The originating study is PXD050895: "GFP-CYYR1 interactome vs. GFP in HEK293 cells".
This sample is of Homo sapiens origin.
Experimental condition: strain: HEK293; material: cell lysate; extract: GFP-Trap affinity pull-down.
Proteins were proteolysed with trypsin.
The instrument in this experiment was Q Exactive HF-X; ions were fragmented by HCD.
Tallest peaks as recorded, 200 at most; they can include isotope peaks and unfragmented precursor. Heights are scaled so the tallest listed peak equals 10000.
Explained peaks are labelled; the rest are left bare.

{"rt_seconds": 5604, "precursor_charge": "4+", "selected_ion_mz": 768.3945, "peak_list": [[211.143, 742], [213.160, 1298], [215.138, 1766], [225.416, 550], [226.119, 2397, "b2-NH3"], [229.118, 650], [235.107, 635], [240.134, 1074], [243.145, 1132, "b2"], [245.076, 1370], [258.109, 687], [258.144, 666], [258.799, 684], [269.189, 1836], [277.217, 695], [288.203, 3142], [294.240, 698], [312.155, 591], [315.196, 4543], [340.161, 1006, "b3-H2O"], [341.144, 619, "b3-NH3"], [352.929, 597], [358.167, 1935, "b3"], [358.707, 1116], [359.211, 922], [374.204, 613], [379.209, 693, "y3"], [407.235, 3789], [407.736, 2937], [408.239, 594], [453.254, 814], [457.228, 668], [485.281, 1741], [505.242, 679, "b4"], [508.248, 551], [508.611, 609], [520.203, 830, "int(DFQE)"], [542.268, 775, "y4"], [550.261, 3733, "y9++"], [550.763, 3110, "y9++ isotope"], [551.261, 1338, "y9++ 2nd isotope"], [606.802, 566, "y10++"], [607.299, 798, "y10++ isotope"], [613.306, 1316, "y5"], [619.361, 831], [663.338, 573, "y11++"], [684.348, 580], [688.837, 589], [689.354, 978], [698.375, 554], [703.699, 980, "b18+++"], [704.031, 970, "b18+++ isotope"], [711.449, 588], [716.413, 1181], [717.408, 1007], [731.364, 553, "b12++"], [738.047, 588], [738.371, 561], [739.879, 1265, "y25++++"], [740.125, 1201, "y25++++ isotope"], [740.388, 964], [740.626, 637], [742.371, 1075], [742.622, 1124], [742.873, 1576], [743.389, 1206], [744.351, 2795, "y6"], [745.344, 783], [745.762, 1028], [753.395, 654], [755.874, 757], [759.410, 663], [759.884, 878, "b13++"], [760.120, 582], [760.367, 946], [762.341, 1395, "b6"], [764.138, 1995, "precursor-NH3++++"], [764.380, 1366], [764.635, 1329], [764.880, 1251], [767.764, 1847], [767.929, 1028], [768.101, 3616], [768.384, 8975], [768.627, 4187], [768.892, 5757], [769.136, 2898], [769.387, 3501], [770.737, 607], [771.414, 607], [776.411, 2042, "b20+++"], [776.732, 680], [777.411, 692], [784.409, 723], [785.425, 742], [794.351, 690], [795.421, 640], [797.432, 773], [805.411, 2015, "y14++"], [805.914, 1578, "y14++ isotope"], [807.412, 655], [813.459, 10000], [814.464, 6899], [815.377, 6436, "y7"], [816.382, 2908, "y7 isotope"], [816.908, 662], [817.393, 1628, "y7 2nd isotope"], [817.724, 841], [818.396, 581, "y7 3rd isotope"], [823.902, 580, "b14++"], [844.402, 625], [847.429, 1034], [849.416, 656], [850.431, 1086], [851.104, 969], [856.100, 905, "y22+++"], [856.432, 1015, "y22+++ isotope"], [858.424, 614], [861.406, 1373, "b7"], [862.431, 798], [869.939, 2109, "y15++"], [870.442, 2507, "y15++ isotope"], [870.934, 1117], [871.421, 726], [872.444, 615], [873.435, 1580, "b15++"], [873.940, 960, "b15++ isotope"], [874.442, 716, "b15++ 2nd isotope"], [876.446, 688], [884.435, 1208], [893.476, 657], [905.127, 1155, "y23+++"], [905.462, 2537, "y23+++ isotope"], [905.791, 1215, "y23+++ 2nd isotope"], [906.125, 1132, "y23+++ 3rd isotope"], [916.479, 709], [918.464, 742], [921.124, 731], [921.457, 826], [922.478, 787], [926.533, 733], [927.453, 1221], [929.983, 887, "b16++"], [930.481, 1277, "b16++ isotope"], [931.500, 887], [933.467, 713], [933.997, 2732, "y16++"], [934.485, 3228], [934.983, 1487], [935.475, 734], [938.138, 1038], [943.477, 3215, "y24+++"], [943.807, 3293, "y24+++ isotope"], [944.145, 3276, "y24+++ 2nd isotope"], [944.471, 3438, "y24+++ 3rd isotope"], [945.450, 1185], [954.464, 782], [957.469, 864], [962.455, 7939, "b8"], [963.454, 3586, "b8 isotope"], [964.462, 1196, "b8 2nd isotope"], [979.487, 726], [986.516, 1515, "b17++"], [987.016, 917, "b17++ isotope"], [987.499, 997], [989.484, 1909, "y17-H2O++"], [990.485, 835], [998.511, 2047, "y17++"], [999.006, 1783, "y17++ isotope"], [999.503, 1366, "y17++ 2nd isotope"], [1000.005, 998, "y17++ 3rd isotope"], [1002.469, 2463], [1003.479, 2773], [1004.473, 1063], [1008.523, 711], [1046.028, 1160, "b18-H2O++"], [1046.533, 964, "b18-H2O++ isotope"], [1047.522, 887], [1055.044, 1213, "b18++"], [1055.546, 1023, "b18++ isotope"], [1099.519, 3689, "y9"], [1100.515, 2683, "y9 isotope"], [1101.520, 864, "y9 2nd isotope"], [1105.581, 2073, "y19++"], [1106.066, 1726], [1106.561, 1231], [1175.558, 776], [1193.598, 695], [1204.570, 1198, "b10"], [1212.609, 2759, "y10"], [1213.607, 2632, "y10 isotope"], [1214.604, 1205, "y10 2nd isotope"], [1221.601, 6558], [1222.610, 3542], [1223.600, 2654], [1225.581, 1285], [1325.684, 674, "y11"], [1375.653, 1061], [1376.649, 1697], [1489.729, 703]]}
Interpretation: NKDFQEVTLEKEGQVLLHFAMAYGFR
Posterior probability: 0.99
Modifications: none | Molecular formula: C140H212N36O40S | Monoisotopic mass: 3069.5382 Da | Precursor mass error: +3.5 ppm | Matched intensity: 43% | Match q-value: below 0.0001 | Taxon: Homo sapiens | Order not fixed by the main ion series: Q5-E6, G24-R26